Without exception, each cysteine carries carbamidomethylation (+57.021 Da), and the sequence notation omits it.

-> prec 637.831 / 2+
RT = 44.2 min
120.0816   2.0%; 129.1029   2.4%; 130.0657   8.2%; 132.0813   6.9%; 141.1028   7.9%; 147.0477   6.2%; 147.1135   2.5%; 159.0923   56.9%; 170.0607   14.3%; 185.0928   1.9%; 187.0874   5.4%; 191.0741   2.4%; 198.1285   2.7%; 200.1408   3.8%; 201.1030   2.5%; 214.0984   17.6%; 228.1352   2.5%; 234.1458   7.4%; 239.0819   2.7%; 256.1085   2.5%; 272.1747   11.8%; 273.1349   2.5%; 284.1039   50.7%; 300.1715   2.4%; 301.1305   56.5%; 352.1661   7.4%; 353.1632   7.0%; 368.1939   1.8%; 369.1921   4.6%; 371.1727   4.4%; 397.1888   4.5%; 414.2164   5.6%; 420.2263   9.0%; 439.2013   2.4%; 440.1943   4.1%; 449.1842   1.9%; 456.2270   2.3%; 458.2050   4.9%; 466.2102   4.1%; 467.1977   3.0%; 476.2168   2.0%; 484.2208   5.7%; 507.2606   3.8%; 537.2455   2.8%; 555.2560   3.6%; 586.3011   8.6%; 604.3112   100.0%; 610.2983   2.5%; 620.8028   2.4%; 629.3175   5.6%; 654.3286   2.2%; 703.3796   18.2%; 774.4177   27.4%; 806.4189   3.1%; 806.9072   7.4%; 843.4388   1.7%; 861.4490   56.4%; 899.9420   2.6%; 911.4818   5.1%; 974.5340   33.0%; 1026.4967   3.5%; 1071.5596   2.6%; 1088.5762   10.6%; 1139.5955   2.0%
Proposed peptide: WNISAVPSWSK
Probability: 99%
Theoretical neutral mass: 1273.6455 Da
Matched intensity: 76%
Source protein: Serine/threonine-protein phosphatase 2A activator (PTPA, Q15257)
Precursor neutral mass: 1273.647 Da
Peak identities:
mz,ion
147.11,y1
234.15,y2
420.23,y3
507.26,y4
604.31,y5
703.38,y6
774.42,y7
861.45,y8
974.53,y9
1088.58,y10
301.13,b2
414.22,b3
129.10,y1-H2O
586.30,y5-H2O
843.44,y8-H2O
1071.56,y10-NH3
284.10,b2-NH3
397.19,b3-NH3
484.22,b4-NH3
555.26,b5-NH3
654.33,b6-NH3
273.13,a2
629.32,parent-NH3++
185.09,int(PS)
200.14,int(NI-CO)
228.14,int(NI)
353.16,int(PSW-H2O)
371.17,int(PSW)
458.21,int(PSWS)
159.09,W immonium

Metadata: The analysed material came from Homo sapiens. The experiment used HCD for fragmentation.